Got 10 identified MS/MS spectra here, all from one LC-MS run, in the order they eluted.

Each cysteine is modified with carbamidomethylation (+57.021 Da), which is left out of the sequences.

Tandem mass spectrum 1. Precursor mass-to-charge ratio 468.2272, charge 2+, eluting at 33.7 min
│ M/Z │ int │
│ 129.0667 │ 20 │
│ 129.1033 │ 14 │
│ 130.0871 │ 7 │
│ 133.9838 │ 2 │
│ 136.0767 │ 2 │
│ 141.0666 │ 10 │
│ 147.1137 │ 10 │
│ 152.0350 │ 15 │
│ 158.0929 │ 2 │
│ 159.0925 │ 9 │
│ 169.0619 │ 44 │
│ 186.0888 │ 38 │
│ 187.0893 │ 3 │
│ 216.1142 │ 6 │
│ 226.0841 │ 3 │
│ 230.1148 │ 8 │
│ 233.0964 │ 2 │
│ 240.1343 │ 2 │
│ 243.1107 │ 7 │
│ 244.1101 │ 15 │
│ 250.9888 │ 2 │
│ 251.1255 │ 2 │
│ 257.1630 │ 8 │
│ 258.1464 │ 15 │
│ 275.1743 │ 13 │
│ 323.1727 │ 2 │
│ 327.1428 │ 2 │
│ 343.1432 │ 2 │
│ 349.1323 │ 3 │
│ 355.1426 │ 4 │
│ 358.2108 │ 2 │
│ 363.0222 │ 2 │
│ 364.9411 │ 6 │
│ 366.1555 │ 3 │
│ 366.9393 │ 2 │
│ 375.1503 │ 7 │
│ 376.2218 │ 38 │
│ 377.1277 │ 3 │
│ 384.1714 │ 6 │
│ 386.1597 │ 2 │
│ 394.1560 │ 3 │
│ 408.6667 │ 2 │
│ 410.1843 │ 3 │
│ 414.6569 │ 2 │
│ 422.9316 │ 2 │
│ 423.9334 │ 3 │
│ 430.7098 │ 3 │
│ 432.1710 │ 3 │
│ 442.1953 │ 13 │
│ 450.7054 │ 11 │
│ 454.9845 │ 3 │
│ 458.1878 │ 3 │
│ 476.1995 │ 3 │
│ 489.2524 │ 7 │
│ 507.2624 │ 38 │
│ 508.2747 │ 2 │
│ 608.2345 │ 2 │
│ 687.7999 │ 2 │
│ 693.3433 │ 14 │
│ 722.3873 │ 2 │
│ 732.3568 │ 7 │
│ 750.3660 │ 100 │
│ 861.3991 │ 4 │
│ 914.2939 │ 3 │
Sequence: GQGWMTQK (prob. 0.99)
Mods: none | Molecular formula: C40H62N12O12S | Calculated mass: 934.4331 Da | Source protein: Epoxide hydrolase 1 (EPHX1, P07099) | Measured neutral mass: 934.440 Da | Stretches of unproven order: G1-Q2
Peak identities: 750.3660 y6; 169.0619 b2-NH3; 376.2218 y3; 186.0888 b2; 507.2624 y4; 258.1464 y2-NH3; 244.1101 internal GW; 129.1033 y1-H2O; 693.3433 y5; 275.1743 y2; 147.1137 y1; 159.0925 W immonium; 257.1630 y2-H2O; 230.1148 internal TQ; 243.1107 b3; 489.2524 y4-H2O; 732.3568 y6-H2O; 375.1503 internal GWM; 130.0871 y1-NH3; 216.1142 internal GW-CO; 861.3991 y7-NH3; 430.7098 y7-H2O²⁺; 476.1995 internal GWMT; 226.0841 b3-NH3; 358.2108 y3-H2O; 158.0929 a2; 233.0964 internal MT

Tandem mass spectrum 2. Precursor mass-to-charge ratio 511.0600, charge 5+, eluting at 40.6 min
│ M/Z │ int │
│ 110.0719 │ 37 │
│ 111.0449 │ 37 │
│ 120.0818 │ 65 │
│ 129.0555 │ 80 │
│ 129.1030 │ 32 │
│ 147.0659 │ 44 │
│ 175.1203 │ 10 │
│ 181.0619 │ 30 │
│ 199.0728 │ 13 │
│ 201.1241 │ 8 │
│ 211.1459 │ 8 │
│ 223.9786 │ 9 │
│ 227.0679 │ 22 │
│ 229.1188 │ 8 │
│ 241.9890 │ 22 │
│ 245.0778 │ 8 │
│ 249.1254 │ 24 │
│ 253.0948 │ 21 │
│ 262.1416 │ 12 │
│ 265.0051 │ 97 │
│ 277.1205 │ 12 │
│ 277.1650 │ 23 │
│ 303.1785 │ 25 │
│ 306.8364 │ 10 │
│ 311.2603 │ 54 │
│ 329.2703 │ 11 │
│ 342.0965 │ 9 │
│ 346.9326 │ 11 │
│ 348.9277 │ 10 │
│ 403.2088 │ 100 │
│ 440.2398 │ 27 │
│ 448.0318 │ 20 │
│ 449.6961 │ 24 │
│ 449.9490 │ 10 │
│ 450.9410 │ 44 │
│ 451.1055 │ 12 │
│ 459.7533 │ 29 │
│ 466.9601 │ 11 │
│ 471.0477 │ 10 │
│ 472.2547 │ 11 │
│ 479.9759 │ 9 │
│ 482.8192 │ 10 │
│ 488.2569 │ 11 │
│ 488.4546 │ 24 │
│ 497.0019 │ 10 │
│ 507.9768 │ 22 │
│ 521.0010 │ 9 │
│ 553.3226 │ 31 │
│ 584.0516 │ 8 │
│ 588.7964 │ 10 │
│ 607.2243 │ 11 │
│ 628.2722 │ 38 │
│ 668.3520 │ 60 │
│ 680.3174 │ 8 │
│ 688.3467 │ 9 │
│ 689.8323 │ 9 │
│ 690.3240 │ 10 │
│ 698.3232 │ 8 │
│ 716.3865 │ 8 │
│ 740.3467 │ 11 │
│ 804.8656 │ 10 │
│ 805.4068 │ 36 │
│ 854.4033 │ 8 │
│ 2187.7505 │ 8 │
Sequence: DSIRPFKVETSDEEIHDLHQR (prob. 0.99)
Mods: none | Molecular formula: C109H171N33O38 | Calculated mass: 2550.2463 Da | Source protein: Epoxide hydrolase 1 (EPHX1, P07099) | Measured neutral mass: 2550.264 Da | Stretches of unproven order: D1-I3, P5-F6, S11-D12
Peak identities: 403.2088 y6²⁺; 120.0818 F immonium; 668.3520 y5; 110.0719 H immonium; 805.4068 y6; 553.3226 y4; 459.7533 y7²⁺; 440.2398 y3; 303.1785 y2; 277.1650 y4²⁺; 448.0318 y18⁵⁺; 740.3467 y12²⁺; 472.2547 b4; 175.1203 y1; 588.7964 y9²⁺; 804.8656 y13²⁺; 306.8364 y7³⁺; 688.3467 b12²⁺; 689.8323 y11²⁺; 716.3865 b6; 854.4033 y14²⁺

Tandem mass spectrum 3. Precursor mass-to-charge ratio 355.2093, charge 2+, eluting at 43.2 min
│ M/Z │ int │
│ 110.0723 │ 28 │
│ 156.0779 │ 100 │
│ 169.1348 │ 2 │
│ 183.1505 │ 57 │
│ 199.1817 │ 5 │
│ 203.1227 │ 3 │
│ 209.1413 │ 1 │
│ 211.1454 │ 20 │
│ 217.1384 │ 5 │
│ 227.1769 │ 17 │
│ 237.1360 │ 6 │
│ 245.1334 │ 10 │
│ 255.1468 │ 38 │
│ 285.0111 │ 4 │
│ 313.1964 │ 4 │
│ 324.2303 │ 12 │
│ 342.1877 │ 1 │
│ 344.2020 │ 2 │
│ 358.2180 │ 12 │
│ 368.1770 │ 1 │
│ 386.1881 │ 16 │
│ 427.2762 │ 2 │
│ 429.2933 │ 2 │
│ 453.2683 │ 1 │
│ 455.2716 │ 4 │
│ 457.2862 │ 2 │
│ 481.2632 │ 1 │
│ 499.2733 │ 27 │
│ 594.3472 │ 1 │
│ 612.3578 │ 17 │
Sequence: PLLMVH (prob. 0.99)
Mods: none | Molecular formula: C33H56N8O7S | Calculated mass: 708.3993 Da | Source protein: Epoxide hydrolase 1 (EPHX1, P07099) | Measured neutral mass: 708.404 Da | Stretches of unproven order: none
Peak identities: 156.0779 y1; 183.1505 a2; 255.1468 y2; 110.0723 H immonium; 499.2733 y4; 211.1454 b2; 612.3578 y5; 227.1769 internal LL; 386.1881 y3; 358.2180 internal LLM; 324.2303 b3; 245.1334 internal LM; 237.1360 y2-H2O; 217.1384 internal LM-CO; 199.1817 internal LL-CO; 455.2716 b4; 344.2020 internal LMV; 457.2862 internal LLMV; 427.2762 a4; 481.2632 y4-H2O; 368.1770 y3-H2O

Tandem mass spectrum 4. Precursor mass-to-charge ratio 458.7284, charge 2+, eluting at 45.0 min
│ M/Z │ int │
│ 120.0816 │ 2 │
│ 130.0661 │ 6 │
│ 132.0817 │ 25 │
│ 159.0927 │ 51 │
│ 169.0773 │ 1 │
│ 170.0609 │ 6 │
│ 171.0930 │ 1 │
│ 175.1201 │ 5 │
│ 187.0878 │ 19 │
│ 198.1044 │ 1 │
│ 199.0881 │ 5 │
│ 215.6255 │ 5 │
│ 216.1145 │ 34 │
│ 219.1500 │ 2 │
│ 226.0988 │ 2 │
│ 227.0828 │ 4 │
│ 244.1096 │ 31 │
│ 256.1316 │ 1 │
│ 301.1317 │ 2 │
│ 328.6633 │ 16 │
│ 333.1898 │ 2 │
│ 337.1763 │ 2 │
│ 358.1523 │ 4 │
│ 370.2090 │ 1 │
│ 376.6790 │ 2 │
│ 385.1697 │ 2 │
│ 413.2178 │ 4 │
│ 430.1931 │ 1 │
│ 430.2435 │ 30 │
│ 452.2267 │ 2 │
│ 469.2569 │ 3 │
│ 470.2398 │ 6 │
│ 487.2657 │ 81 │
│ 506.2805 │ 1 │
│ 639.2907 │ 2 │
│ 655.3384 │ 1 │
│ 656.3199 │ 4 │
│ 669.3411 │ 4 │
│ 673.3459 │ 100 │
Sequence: GWWGPGTR (prob. 0.99)
Mods: none | Molecular formula: C43H57N13O10 | Calculated mass: 915.4351 Da | Source protein: Epoxide hydrolase 1 (EPHX1, P07099) | Measured neutral mass: 915.442 Da | Stretches of unproven order: G1-W2, G6-T7
Peak identities: 673.3459 y6; 487.2657 y5; 159.0927 W immonium; 216.1145 a2; 244.1096 b2; 430.2435 y4; 328.6633 y6-NH3²⁺; 470.2398 y5-NH3; 215.6255 y4²⁺; 175.1201 y1; 656.3199 y6-NH3; 413.2178 y4-NH3; 469.2569 y5-H2O; 226.0988 b2-H2O; 337.1763 y6²⁺; 333.1898 y3; 430.1931 b3; 655.3384 y6-H2O; 256.1316 internal PGT

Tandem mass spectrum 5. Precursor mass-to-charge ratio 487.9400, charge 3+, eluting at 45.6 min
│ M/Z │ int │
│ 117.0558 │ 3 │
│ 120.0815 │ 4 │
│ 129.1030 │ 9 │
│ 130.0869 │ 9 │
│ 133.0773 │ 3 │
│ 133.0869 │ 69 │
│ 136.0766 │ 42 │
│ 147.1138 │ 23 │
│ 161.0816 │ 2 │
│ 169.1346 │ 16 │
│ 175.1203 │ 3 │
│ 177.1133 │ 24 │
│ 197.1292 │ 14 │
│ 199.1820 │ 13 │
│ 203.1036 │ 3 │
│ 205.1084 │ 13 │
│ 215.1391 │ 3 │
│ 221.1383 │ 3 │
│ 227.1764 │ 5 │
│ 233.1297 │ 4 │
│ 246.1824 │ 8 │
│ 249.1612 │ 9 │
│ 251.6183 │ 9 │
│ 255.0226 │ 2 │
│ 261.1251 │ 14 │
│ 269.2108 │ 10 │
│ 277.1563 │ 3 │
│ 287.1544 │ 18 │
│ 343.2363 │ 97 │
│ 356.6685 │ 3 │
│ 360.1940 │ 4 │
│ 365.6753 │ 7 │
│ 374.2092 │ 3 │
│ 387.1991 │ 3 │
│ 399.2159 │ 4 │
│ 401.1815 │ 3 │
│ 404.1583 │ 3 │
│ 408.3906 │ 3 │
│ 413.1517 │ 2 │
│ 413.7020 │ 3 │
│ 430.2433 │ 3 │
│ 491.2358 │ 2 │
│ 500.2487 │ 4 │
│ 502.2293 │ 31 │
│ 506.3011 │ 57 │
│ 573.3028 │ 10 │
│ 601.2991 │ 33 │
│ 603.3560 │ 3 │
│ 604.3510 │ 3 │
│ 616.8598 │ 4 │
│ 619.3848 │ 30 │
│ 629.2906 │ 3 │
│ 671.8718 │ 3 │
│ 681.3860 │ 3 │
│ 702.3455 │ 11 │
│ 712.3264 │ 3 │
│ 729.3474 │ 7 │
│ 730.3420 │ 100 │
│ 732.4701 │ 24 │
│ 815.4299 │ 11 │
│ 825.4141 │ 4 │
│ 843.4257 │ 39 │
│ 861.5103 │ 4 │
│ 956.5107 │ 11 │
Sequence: TERDVELLYPVK (prob. 0.99)
Mods: none | Molecular formula: C66H108N16O21 | Calculated mass: 1460.7875 Da | Source protein: Epoxide hydrolase 1 (EPHX1, P07099) | Measured neutral mass: 1460.798 Da | Stretches of unproven order: T1-R3
Peak identities: 730.3420 b6; 343.2363 y3; 506.3011 y4; 136.0766 Y immonium; 843.4257 b7; 601.2991 b5; 502.2293 b4; 619.3848 y5; 732.4701 y6; 147.1138 y1; 169.1346 internal PV-CO; 197.1292 internal PV; 261.1251 internal YP; 199.1820 internal LL-CO; 956.5107 b8; 815.4299 a7; 702.3455 a6; 573.3028 a5; 251.6183 b4²⁺; 130.0869 y1-NH3; 129.1030 y1-H2O; 249.1612 internal LY-CO; 246.1824 y2; 365.6753 b6²⁺; 227.1764 internal LL; 360.1940 internal YPV; 500.2487 internal ERDV; 233.1297 internal YP-CO; 861.5103 y7; 825.4141 b7-H2O; 712.3264 b6-H2O; 387.1991 b3; 277.1563 internal LY; 413.7020 b7-NH3²⁺; 401.1815 internal ERD; 203.1036 a2; 356.6685 b6-H2O²⁺; 671.8718 y11-H2O²⁺; 374.2092 internal LYP

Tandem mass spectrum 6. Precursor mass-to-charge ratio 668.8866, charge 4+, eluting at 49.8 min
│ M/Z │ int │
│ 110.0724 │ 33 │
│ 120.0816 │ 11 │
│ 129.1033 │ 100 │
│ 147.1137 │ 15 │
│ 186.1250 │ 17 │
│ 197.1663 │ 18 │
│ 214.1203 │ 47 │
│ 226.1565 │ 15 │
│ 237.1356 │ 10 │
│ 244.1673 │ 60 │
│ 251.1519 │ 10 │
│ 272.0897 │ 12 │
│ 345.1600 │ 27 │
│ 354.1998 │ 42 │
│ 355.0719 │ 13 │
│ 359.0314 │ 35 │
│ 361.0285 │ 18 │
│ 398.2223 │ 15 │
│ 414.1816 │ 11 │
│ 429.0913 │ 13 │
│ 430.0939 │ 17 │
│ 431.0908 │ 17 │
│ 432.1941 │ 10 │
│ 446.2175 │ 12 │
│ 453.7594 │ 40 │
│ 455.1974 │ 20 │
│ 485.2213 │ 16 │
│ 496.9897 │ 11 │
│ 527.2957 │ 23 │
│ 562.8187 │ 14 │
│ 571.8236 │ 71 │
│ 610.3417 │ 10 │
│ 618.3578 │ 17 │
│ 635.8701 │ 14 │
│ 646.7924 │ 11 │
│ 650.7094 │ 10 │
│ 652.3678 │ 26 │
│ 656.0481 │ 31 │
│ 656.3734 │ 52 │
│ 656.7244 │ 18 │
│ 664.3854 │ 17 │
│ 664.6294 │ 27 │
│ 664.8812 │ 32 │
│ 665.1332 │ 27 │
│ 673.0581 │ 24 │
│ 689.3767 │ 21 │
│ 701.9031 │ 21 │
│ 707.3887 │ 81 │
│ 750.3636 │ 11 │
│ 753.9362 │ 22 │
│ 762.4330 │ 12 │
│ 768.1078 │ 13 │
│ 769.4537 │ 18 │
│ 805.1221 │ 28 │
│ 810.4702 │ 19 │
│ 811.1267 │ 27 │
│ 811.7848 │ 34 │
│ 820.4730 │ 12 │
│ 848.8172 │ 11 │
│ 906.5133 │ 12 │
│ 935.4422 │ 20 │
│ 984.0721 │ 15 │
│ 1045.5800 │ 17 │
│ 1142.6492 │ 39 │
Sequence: KIEGLDIHFIHVKPPQLPAGHTPK (prob. 0.99)
Mods: none | Molecular formula: C125H198N34O31 | Calculated mass: 2671.4962 Da | Source protein: Epoxide hydrolase 1 (EPHX1, P07099) | Measured neutral mass: 2671.517 Da | Stretches of unproven order: G4-D6, P15-Q16, A19-T22
Peak identities: 129.1033 y1-H2O; 707.3887 y7; 571.8236 y11²⁺; 244.1673 y2; 656.3734 b6; 354.1998 y7²⁺; 453.7594 b8²⁺; 1142.6492 y11; 110.0724 H immonium; 664.8812 parent-NH3⁴⁺ iso1; 656.0481 b17³⁺; 665.1332 parent-NH3⁴⁺ iso2; 664.6294 parent-NH3⁴⁺; 811.1267 y22³⁺; 652.3678 b11²⁺; 673.0581 y18³⁺; 527.2957 b9²⁺; 753.9362 y14²⁺; 701.9031 b12²⁺; 689.3767 y7-H2O; 810.4702 y15²⁺; 769.4537 b7; 664.3854 parent-H2O⁴⁺; 618.3578 b16³⁺; 1045.5800 y10; 226.1565 y2-H2O; 147.1137 y1; 398.2223 internal IHF; 635.8701 y12²⁺; 562.8187 y11-H2O²⁺; 768.1078 y21³⁺; 820.4730 y8; 906.5133 b8; 848.8172 y23³⁺; 120.0816 F immonium; 237.1356 internal HV; 610.3417 y6; 251.1519 internal IH

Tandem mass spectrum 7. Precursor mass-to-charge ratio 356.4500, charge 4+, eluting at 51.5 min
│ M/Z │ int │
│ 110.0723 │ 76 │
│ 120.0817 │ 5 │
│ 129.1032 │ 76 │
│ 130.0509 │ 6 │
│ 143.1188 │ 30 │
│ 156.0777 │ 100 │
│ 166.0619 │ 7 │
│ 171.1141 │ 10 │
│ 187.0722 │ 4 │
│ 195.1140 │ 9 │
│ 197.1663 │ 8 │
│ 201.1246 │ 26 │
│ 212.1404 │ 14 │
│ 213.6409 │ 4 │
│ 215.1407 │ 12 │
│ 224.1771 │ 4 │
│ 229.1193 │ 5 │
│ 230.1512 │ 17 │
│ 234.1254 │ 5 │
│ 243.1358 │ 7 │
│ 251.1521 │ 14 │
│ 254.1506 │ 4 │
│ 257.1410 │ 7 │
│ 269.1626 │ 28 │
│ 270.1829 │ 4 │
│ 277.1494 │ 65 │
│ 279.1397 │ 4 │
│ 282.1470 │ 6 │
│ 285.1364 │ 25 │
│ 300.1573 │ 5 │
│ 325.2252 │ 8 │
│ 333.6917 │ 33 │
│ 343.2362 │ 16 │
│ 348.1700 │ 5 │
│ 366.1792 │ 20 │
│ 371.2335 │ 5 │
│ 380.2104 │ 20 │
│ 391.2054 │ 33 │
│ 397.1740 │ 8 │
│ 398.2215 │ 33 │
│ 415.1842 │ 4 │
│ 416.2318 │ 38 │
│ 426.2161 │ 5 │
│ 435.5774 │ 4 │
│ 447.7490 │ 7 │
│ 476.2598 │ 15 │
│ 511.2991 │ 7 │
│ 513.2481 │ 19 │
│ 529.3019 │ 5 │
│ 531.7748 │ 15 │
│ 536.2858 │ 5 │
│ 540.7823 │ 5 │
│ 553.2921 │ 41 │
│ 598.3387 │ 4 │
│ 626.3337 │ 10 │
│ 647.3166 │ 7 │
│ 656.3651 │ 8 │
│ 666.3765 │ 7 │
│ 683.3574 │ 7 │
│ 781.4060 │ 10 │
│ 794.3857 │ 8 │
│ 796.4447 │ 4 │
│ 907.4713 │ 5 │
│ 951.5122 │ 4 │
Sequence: TKIEGLDIHFIH (prob. 0.99)
Mods: none | Molecular formula: C66H103N17O18 | Calculated mass: 1421.7667 Da | Source protein: Epoxide hydrolase 1 (EPHX1, P07099) | Measured neutral mass: 1421.771 Da | Stretches of unproven order: T1-K2
Peak identities: 156.0777 y1; 110.0723 H immonium; 277.1494 y4²⁺; 553.2921 y4; 416.2318 y3; 398.2215 y3-H2O; 391.2054 y6²⁺; 333.6917 y5²⁺; 143.1188 internal GL-CO; 269.1626 y2; 201.1246 internal LD-CO; 285.1364 internal HF; 366.1792 internal DIH; 513.2481 internal DIHF; 230.1512 b2; 343.2362 b3; 531.7748 y9-H2O²⁺; 476.2598 y8²⁺; 212.1404 b2-H2O; 251.1521 y2-H2O; 215.1407 internal IE-CO; 781.4060 y6; 171.1141 internal GL; 325.2252 b3-H2O; 447.7490 y7²⁺; 243.1358 internal IE; 666.3765 y5; 257.1410 internal HF-CO; 282.1470 internal IEG-H2O; 529.3019 b5; 371.2335 internal KIE; 300.1573 internal IEG; 540.7823 y9²⁺; 120.0817 F immonium; 229.1193 internal LD; 415.1842 internal EGLD; 187.0722 internal EG; 951.5122 y8

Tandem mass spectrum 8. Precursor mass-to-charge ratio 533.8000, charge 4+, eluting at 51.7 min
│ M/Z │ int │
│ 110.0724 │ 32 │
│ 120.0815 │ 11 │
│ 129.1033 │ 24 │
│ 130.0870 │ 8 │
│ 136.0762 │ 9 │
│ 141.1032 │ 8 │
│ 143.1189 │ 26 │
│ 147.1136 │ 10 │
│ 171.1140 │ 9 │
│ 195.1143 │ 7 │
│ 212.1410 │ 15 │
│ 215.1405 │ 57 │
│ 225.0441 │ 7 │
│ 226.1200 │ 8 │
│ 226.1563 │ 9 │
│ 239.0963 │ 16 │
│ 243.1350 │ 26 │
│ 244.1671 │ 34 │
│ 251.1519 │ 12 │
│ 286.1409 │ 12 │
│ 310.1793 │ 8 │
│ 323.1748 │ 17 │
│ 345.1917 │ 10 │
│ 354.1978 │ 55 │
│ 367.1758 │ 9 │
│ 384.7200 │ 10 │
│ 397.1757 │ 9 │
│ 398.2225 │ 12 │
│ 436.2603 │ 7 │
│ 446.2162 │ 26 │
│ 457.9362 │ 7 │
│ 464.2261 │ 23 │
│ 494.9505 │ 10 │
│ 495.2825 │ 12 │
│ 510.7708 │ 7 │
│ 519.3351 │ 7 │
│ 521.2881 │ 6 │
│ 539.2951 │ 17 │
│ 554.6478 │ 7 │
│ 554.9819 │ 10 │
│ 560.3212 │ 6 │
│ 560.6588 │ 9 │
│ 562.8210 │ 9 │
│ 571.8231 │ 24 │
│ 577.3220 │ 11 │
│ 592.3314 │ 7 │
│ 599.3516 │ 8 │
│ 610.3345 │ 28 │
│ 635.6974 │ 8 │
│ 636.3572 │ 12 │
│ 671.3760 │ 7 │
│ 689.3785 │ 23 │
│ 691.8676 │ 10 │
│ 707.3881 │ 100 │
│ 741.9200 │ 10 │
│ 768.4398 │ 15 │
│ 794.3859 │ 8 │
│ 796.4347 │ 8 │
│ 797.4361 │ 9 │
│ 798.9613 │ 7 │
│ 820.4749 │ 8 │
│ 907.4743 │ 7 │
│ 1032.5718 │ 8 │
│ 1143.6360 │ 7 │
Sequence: DIHFIHVKPPQLPAGHTPK (prob. 0.90)
Mods: none | Molecular formula: C100H154N28O24 | Calculated mass: 2131.1691 Da | Source protein: Epoxide hydrolase 1 (EPHX1, P07099) | Measured neutral mass: 2131.171 Da | Stretches of unproven order: D1-K8, P9-Q11, G15-T17
Peak identities: 707.3881 y7; 354.1978 y7²⁺; 244.1671 y2; 110.0724 H immonium; 610.3345 y6; 571.8231 y11²⁺; 129.1033 y1-H2O; 464.2261 internal PAGHT; 689.3785 y7-H2O; 539.2951 y5; 323.1748 internal PPQ; 398.2225 internal IHF; 251.1519 internal IH; 120.0815 F immonium; 147.1136 y1; 345.1917 y7-H2O²⁺; 226.1563 y2-H2O; 367.1758 internal AGHT; 562.8210 y11-H2O²⁺; 226.1200 internal PQ; 820.4749 y8; 130.0870 y1-NH3; 195.1143 internal PP; 436.2603 internal PPQL; 521.2881 y5-H2O

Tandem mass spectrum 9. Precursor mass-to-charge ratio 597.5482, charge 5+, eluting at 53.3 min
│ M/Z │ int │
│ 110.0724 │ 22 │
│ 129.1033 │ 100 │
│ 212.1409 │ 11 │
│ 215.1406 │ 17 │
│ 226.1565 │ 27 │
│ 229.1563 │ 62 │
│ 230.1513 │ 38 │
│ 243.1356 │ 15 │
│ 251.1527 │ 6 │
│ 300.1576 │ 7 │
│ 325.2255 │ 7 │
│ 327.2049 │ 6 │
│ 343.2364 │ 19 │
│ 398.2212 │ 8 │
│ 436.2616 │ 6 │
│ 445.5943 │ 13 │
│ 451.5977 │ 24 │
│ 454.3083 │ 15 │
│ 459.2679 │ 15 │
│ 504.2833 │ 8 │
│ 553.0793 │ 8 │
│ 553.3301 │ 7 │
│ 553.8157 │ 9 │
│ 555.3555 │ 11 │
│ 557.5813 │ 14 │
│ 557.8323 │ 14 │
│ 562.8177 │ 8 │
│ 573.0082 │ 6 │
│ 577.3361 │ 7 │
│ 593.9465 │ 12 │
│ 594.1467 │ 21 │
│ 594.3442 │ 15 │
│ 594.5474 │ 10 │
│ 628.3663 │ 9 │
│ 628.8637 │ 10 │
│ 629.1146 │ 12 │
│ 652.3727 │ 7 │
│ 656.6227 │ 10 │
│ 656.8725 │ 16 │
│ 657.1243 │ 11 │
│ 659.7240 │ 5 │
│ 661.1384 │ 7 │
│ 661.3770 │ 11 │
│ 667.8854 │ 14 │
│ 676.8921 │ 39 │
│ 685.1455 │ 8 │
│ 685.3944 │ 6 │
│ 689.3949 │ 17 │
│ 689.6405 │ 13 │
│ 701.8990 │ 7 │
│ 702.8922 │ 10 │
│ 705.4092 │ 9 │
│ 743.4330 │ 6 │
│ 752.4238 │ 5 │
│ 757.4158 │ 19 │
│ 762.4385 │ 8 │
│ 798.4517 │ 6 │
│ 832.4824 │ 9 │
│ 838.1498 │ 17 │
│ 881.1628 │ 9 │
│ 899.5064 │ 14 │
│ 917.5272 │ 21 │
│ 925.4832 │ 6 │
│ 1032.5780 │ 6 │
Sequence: TKIEGLDIHFIHVKPPQLPAGHTPKPL (prob. 0.99)
Mods: none | Molecular formula: C140H223N37O35 | Calculated mass: 2982.6807 Da | Source protein: Epoxide hydrolase 1 (EPHX1, P07099) | Measured neutral mass: 2982.705 Da | Stretches of unproven order: G5-D7, F10-I11, P16-L18, P19-H22, P24-K25, P26-L27
Peak identities: 229.1563 y2; 676.8921 y13²⁺; 230.1513 b2; 226.1565 internal KP; 451.5977 y13³⁺; 110.0724 H immonium; 917.5272 y9; 594.1467 parent-NH3⁵⁺; 343.2364 b3; 757.4158 b7; 215.1406 internal IE-CO; 838.1498 y23³⁺; 454.3083 y4; 459.2679 y9²⁺; 243.1356 internal IE; 594.3442 parent-NH3⁵⁺ iso1; 667.8854 y13-H2O²⁺; 593.9465 parent-H2O⁵⁺; 212.1409 b2-H2O; 555.3555 y5; 628.8637 y12²⁺ iso1; 594.5474 parent-NH3⁵⁺ iso2; 702.8922 b12²⁺; 881.1628 y24³⁺; 628.3663 y12²⁺; 705.4092 y19³⁺; 398.2212 internal IHF; 504.2833 b9²⁺; 577.3361 y26⁵⁺; 300.1576 internal IEG; 325.2255 b3-H2O; 327.2049 internal TPK; 251.1527 internal IH; 573.0082 y16³⁺; 436.2616 internal PPQL; 659.7240 y18³⁺; 752.4238 b13²⁺

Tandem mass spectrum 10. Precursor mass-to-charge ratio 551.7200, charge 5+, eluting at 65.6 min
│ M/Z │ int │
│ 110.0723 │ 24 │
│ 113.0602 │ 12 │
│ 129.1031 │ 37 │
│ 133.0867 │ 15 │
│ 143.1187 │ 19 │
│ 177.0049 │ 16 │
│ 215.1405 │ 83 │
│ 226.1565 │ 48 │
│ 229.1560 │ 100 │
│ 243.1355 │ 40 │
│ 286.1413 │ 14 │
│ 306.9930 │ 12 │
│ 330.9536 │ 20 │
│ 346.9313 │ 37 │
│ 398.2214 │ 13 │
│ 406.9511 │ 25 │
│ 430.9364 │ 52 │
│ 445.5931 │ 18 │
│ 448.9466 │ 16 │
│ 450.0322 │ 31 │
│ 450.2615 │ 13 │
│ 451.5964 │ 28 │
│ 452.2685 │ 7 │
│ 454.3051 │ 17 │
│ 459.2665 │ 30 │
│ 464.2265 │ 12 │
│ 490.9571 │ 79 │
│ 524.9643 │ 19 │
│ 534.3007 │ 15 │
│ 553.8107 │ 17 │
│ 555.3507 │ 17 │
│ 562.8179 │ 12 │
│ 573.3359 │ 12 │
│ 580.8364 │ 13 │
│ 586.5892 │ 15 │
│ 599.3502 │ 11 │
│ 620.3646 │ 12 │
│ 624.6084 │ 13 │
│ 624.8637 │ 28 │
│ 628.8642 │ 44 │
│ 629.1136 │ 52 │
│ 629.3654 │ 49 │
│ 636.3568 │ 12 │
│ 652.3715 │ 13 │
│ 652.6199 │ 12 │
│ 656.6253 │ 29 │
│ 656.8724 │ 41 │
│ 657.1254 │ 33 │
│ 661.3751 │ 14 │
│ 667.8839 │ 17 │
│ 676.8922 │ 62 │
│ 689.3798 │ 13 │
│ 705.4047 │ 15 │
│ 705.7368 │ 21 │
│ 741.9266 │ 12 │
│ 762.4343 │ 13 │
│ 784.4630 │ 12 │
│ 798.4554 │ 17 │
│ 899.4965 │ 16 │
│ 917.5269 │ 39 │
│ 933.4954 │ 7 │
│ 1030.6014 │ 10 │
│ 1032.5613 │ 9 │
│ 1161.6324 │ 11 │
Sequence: IEGLDIHFIHVKPPQLPAGHTPKPL (prob. 0.90)
Mods: none | Molecular formula: C130H204N34O32 | Calculated mass: 2753.5381 Da | Source protein: Epoxide hydrolase 1 (EPHX1, P07099) | Measured neutral mass: 2753.564 Da | Stretches of unproven order: I1-E2, G3-I6, H7-K12, P13-Q15, P17-H20, P22-K23, P24-L25
Peak identities: 229.1560 y2; 215.1405 a2; 676.8922 y13²⁺; 243.1355 b2; 917.5269 y9; 459.2665 y9²⁺; 451.5964 y13³⁺; 110.0723 H immonium; 705.7368 y19³⁺ iso1; 555.3507 y5; 454.3051 y4; 667.8839 y13-H2O²⁺; 705.4047 y19³⁺; 286.1413 internal GLD; 398.2214 internal IHF; 450.2615 y9-H2O²⁺; 464.2265 internal PAGHT; 1030.6014 y10

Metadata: The sample material stems from Homo sapiens. Fragmentation technique: HCD.